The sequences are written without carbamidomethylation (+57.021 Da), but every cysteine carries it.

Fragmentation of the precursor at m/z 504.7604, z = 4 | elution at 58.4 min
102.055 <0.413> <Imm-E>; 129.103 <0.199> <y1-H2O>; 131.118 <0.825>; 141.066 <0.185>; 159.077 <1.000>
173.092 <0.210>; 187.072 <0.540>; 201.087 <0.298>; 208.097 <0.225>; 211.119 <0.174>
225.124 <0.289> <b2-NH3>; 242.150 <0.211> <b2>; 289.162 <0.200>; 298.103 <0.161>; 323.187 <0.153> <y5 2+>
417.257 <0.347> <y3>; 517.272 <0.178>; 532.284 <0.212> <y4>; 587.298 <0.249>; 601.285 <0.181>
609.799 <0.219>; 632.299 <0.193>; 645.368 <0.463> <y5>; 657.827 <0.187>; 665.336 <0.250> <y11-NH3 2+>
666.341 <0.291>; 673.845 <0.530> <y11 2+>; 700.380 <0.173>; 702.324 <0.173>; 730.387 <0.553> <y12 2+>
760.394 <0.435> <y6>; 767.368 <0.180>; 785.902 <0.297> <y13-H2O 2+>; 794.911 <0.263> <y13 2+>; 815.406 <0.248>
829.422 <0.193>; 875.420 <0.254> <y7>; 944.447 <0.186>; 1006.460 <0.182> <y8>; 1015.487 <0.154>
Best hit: LQDAEIARLMDDLDRNK (near certain)
Elemental formula: C83H142N26O30S | Error: +0.9 ppm | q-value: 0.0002 | From protein: Protein S100-A6 (S100a6, P14069) | Protein's organism: Mus musculus | Observed mass: 2015.012 Da | Order taken from the database: L1-Q2, D3-A4, A7-L9, R15-K17

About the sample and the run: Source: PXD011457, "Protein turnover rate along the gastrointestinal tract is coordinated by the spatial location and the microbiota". The biological material was derived from Mus musculus. Recorded for this sample: treatment: germ-free. The peptides come from proteins digested with trypsin. Frag. method: HCD.